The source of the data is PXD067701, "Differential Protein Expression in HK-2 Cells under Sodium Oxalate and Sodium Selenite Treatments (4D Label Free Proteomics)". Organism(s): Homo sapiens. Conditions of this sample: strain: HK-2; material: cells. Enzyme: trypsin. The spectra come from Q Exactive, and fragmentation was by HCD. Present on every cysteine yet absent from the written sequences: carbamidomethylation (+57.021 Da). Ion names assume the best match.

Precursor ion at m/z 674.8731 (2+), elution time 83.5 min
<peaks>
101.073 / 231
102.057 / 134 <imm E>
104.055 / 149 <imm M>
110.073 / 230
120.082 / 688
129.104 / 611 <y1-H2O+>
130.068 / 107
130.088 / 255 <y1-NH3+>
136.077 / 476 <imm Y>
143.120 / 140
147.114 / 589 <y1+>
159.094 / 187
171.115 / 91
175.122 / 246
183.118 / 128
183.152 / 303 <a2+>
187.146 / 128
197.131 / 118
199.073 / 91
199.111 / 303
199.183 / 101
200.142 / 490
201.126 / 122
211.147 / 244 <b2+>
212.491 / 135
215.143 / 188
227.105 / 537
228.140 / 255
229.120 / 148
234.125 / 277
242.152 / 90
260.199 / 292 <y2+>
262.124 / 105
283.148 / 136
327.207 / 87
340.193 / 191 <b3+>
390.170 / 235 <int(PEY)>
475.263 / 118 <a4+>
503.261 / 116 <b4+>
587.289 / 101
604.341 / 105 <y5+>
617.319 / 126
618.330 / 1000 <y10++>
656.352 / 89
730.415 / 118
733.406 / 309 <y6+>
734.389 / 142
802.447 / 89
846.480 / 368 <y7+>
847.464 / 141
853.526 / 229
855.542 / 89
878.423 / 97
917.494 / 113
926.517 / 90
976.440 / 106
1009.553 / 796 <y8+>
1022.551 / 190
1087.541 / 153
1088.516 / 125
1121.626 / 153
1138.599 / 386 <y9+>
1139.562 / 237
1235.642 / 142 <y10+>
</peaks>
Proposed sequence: LPEYLENMVIK
Assignment confidence: high
Chemical formula: C62H101N13O18S
Calculated monoisotopic mass: 1347.7108 Da
Mass error: +15.4 ppm
Matched intensity: 47%
Backbone bonds with an ion: 8 of 10
Protein's organism: Homo sapiens
Observed mass: 1347.732 Da
Peptide ends: one end was not made by the enzyme
Order not shown by the fragments: N7-V9